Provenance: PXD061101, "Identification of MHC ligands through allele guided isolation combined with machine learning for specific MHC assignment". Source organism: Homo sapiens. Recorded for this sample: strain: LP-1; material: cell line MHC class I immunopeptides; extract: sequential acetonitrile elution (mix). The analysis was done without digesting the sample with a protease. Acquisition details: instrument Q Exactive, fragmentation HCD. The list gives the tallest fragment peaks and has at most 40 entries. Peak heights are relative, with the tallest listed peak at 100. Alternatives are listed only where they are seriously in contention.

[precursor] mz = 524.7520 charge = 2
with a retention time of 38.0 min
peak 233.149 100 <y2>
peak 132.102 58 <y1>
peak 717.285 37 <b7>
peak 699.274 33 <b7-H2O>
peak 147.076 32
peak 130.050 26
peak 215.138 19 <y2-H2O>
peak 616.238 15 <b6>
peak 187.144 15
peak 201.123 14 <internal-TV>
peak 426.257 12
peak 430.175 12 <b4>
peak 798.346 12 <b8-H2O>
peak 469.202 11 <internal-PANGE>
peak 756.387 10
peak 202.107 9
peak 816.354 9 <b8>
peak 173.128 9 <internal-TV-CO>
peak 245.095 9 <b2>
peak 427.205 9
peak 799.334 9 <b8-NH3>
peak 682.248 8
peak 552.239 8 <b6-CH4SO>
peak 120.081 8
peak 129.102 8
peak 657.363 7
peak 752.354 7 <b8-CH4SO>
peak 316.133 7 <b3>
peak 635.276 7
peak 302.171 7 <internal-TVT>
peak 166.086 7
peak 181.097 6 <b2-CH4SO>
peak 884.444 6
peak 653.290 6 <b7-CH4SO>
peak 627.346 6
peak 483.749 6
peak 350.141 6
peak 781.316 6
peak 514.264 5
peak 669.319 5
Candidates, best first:
1. M(+15.99)PANGETVTL - 0.99
Calculated monoisotopic mass: 1047.4907 Da
Share of listed intensity explained: 66%
Bond coverage: 7 of 9
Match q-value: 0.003
Protein: Integrator complex subunit 11 (INTS11, Q5TA45)
Position in protein: 437-446
Taxon: Homo sapiens
Precursor neutral mass: 1047.489 Da